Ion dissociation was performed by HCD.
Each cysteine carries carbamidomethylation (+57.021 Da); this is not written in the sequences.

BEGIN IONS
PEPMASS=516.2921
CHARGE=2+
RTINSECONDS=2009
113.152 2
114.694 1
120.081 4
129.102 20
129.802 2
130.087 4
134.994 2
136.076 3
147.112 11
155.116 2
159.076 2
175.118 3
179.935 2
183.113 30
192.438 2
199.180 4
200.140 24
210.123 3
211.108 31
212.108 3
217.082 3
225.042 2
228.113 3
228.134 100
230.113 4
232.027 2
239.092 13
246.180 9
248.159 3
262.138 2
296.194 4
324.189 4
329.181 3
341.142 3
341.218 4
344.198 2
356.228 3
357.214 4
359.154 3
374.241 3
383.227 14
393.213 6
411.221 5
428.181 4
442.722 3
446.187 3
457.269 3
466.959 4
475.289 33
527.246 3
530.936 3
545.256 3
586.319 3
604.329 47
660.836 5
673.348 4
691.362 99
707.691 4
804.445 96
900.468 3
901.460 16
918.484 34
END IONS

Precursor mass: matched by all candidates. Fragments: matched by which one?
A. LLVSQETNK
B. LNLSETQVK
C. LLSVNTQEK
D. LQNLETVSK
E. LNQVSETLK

(B)

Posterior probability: 99%
Ion assignments: 129.102 [y1-H2O]; 130.087 [y1-NH3]; 147.112 [y1]; 200.140 [a2]; 210.123 [b2-H2O]; 211.108 [b2-NH3]; 217.082 [int SE]; 228.134 [b2]; 230.113 [int TQ]; 246.180 [y2]; 324.189 [b3-NH3]; 329.181 [int TQV]; 341.218 [b3]; 356.228 [y3-H2O]; 357.214 [y3-NH3]; 359.154 [int ETQ]; 374.241 [y3]; 411.221 [b4-NH3]; 446.187 [int SETQ]; 475.289 [y4]; 586.319 [y5-H2O]; 604.329 [y5]; 673.348 [y6-H2O]; 691.362 [y6]; 804.445 [y7]; 900.468 [y8-H2O]; 901.460 [y8-NH3]; 918.484 [y8]